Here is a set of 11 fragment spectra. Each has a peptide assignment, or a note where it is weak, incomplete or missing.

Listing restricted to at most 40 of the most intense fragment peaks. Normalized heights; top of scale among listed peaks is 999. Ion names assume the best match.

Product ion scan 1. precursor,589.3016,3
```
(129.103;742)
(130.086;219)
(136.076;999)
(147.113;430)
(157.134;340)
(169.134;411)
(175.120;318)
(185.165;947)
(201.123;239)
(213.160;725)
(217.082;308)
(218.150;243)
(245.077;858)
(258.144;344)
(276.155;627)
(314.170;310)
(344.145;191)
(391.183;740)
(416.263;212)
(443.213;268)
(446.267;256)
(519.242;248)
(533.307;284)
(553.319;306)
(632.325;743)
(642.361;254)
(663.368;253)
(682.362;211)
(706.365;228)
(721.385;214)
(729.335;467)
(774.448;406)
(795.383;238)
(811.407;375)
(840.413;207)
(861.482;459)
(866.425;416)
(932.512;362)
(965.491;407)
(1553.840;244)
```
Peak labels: 129.103 y1-18, 130.086 y1-17, 136.076 Y immonium, 147.113 y1, 201.123 y2-17, 218.150 y2, 344.145 internal-DLD, 446.267 y4, 632.325 y6, 840.413 b7-18
Top hit: [Carbamidomethyl]-ELTKEEAYIADLDAK
Reliability: very low

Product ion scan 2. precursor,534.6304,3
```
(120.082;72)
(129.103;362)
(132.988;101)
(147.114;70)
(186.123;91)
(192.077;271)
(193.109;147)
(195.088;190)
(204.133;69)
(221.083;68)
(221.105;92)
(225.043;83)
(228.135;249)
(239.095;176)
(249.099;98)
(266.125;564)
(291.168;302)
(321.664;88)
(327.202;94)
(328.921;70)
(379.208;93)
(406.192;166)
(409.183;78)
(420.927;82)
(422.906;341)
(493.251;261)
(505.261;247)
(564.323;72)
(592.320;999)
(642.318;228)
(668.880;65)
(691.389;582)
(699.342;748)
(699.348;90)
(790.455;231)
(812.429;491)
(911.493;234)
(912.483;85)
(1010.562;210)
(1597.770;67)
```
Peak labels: 129.103 y1-18, 147.114 y1, 186.123 y2-18, 195.088 y4-17^2, 204.133 y2, 228.135 internal-IN, 266.125 b2, 291.168 y3, 321.664 y6^2, 327.202 internal-INV, 379.208 b3, 406.192 y4, 409.183 internal-GHVD, 493.251 b4, 505.261 y5, 564.323 a5, 592.320 b5, 642.318 y6, 668.880 y13^2, 691.389 b6, 699.342 y7, 790.455 b7, 812.429 y8, 911.493 y9, 1010.562 y10
Top hit: [Carbamidomethyl]-AHINVVVIGHVDSGK
Reliability: low
Also possible: AH[Carbamidomethyl]INVVVIGHVDSGK (very low)

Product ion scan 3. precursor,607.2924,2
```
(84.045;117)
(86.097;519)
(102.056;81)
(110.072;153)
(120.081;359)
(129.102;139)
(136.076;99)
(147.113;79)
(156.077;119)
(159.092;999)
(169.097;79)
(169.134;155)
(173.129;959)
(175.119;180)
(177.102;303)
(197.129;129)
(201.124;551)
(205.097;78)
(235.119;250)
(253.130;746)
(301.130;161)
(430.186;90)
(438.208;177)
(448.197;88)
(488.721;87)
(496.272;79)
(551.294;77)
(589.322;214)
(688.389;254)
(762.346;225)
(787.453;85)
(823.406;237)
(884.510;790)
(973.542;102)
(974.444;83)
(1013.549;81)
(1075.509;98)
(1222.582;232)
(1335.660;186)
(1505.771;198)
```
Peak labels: 84.045 Q-17 immonium, 86.097 L/I immonium, 110.072 H immonium, 120.081 F immonium, 156.077 y1, 159.092 W immonium, 177.102 a2, 205.097 b2, 235.119 y2-18, 253.130 y2, 430.186 b4-18, 438.208 y4, 448.197 b4, 551.294 y5, 823.406 y8
Top hit: GFWGTNLGQPH
Reliability: high
Theoretical neutral mass: 1212.5676 Da
Source protein: Small ribosomal subunit protein uS5 (BJF96_g712, A0A2J8FMG1)

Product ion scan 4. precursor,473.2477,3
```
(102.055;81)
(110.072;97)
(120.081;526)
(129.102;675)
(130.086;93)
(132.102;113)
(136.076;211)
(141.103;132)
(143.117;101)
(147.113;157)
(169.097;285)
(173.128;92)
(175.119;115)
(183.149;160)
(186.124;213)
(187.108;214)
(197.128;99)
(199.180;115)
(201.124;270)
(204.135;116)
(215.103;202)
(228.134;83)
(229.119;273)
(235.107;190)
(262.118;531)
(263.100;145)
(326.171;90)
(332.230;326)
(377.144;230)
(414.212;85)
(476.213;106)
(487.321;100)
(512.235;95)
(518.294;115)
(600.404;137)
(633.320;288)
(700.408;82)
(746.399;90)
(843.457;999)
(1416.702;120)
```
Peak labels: 120.081 F immonium, 129.102 y1-18, 130.086 y1-17, 147.113 y1, 187.108 a2, 215.103 b2, 326.171 internal-PLD, 332.230 y2, 377.144 internal-DFN, 476.213 b4, 512.235 internal-PLDAD, 518.294 y4, 633.320 y5, 746.399 y6, 843.457 y7
Top hit: VDFNVPLDADK[Carbamidomethyl]K
Reliability: medium

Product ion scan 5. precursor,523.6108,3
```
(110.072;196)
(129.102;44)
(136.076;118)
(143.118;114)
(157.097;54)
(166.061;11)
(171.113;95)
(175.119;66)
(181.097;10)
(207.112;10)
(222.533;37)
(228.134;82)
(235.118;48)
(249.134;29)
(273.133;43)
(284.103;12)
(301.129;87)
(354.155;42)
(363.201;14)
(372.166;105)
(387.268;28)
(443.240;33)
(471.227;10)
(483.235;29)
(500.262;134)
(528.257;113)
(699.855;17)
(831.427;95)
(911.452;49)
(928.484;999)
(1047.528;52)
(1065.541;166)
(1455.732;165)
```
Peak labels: 110.072 H immonium, 129.102 internal-GV-28, 136.076 Y immonium, 143.118 a2, 157.097 internal-GV, 171.113 b2, 175.119 y1, 228.134 internal-GVA, 235.118 internal-HP, 273.133 internal-YH-28, 301.129 internal-YH, 372.166 internal-AYH, 387.268 y3, 699.855 y12^2, 831.427 y7, 911.452 y8-17, 928.484 y8, 1047.528 y9-18, 1065.541 y9, 1455.732 y13
Top hit: IGVAYHPSNNELVR
Reliability: high
Theoretical neutral mass: 1567.8107 Da

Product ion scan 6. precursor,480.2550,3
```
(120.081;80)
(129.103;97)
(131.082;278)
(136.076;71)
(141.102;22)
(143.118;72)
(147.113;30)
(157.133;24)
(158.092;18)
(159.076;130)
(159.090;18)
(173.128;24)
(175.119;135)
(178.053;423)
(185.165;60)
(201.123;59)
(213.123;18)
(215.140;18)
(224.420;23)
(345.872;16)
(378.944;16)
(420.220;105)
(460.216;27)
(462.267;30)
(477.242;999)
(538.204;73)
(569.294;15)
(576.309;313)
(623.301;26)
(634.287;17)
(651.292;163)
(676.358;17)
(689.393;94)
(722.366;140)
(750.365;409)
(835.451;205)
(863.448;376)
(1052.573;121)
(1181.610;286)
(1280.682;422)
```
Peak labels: 131.082 a2, 158.092 y1-17, 159.076 b2, 175.119 y1, 420.220 y4, 460.216 y5-17, 477.242 y5, 576.309 y6, 623.301 a6, 651.292 b6, 676.358 y13^2, 689.393 y7, 722.366 a7, 750.365 b7, 835.451 a8, 863.448 b8, 1052.573 y10, 1181.610 y11, 1280.682 y12
Top hit: SAVEEIVLVGGSTR and a sodium ion in place of a proton (+21.982 Da), position not fixed by the fragments
Reliability: fairly high

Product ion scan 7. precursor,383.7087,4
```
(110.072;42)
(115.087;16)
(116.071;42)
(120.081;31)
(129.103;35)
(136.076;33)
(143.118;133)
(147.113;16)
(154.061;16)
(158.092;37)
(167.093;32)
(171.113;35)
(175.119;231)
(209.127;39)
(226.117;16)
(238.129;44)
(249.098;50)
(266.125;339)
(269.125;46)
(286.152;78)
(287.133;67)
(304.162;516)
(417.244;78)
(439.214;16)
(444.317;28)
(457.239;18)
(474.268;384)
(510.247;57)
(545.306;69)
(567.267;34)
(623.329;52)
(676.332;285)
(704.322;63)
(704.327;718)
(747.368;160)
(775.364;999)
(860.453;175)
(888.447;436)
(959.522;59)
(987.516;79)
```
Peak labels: 110.072 H immonium, 120.081 F immonium, 143.118 internal-VA-28, 158.092 y1-17, 171.113 internal-VA, 175.119 y1, 209.127 y3^2, 238.129 a2, 266.125 b2, 286.152 y2-18, 287.133 y2-17, 304.162 y2, 417.244 y3, 457.239 y4-17, 474.268 y4, 510.247 b4, 545.306 y5, 567.267 b5, 623.329 internal-PFGHAL, 676.332 a6, 704.327 b6, 747.368 a7, 775.364 b7, 860.453 a8, 888.447 b8, 959.522 a9, 987.516 b9
Top hit: [Carbamidomethyl]-AHPFGHALVAGIER
Reliability: medium

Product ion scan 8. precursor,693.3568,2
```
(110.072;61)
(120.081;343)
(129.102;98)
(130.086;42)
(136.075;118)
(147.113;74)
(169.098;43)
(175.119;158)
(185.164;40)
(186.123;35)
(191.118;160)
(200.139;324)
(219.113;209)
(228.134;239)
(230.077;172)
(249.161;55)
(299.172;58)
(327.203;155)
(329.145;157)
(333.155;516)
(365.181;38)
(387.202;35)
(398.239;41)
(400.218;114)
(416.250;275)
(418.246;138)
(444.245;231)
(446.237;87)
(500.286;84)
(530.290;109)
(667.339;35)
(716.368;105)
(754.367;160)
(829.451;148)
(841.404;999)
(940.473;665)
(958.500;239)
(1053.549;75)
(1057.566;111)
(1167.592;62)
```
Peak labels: 120.081 F immonium, 136.075 Y immonium, 175.119 y1, 191.118 a2, 200.139 internal-NL-28, 219.113 b2, 228.134 internal-NL, 299.172 internal-ANL, 327.203 internal-NLV, 333.155 b3, 398.239 internal-ANLV, 418.246 a4, 446.237 b4, 667.339 y5, 754.367 y6, 841.404 y7, 940.473 y8, 1053.549 y9, 1167.592 y10
Top hit: FANLVSSSLYER
Reliability: high
Theoretical neutral mass: 1384.6987 Da
Source protein: Proteasome subunit beta (BJF96_g7433, A0A2J8CLE3)

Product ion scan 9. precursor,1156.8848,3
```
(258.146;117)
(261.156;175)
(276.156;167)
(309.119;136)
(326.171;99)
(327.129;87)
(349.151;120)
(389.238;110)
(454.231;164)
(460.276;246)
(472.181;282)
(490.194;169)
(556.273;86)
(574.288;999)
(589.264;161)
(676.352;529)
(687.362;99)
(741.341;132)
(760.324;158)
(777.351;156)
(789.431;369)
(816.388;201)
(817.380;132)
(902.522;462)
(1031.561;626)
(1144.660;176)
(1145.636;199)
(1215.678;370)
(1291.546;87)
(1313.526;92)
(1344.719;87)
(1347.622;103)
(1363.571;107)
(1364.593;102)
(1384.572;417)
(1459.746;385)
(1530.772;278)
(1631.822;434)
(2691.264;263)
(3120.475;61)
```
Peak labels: 258.146 y2-18, 276.156 y2, 326.171 internal-PDI, 349.151 b3, 389.238 y3, 454.231 internal-PDIQ, 460.276 y4, 490.194 b5-17, 676.352 y6, 760.324 b8-17, 777.351 b8, 789.431 y7, 902.522 y8, 1031.561 y9, 1144.660 y10, 1215.678 y11, 1313.526 b14, 1344.719 y12, 1384.572 b15, 1459.746 y13, 1530.772 y14, 1631.822 y15, 3120.475 y31
Top hit: YGQSAGNVGDEGGVAPDIQTADEALELITDAIEK + a sodium ion in place of a proton (+21.982 Da) (site open)
Reliability: fairly high
Source protein: Enolase (BJF96_g7533, A0A2J8FR21)

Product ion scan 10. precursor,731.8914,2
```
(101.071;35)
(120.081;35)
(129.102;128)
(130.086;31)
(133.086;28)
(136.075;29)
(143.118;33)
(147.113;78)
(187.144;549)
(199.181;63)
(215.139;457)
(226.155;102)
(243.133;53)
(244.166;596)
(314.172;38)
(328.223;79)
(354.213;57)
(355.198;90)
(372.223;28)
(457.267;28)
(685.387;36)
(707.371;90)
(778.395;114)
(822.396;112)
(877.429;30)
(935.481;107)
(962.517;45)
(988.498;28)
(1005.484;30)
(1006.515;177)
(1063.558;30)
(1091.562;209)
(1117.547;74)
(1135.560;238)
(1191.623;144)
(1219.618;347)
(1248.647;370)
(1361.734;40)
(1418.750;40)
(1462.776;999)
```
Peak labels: 101.071 Q immonium, 129.102 y1-18, 130.086 y1-17, 147.113 y1, 187.144 a2, 215.139 b2, 226.155 y2-18, 243.133 internal-LE, 244.166 y2, 314.172 internal-LEA, 328.223 b3, 354.213 y3-18, 355.198 y3-17, 372.223 y3, 457.267 b4, 685.387 y6, 778.395 b7, 822.396 y7, 935.481 y8, 962.517 b9, 988.498 y9-18, 1006.515 y9, 1063.558 a10, 1091.562 b10, 1117.547 y10-18, 1135.560 y10, 1191.623 a11, 1219.618 b11, 1248.647 y11, 1361.734 y12, 1462.776 precursor
Top hit: TLLEAIDAIEQPK, carrying a sodium ion in place of a proton (+21.982 Da) at an undetermined site
Reliability: fairly high

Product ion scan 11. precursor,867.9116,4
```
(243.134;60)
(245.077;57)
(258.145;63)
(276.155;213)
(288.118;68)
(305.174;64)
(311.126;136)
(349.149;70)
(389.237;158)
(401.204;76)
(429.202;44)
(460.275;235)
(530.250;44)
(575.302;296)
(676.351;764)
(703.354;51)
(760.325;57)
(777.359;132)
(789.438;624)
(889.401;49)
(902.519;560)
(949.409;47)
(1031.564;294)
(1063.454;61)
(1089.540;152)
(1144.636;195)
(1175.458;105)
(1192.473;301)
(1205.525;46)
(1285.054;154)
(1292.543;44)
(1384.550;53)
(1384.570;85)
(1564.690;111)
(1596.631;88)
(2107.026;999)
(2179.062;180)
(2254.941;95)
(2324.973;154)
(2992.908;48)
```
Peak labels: 243.134 internal-LE, 245.077 internal-DE, 258.145 y2-18, 276.155 y2, 288.118 internal-TAD, 349.149 b3, 389.237 y3, 401.204 internal-ITDA, 460.275 y4, 575.302 y5, 676.351 y6, 760.325 b8-17, 777.359 b8, 789.438 y7, 902.519 y8, 949.409 b10, 1031.564 y9, 1089.540 y20^2, 1144.636 y10, 1175.458 b13-17, 1192.473 b13, 1596.631 b17, 2107.026 y19, 2324.973 b24
Top hit: YGQSAGNVGDEGGVAPDIQTADEALELITDAIEK, carrying a sodium ion in place of a proton (+21.982 Da) at an undetermined site
Reliability: low

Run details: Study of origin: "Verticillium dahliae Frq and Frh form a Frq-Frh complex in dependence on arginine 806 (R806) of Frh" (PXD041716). Species of origin: Verticillium dahliae JR2. The digesting enzyme was trypsin. Spectra from Q Exactive HF. Peaks come from MaxQuant's processed lists, in which most multiply charged fragments are given as 1+.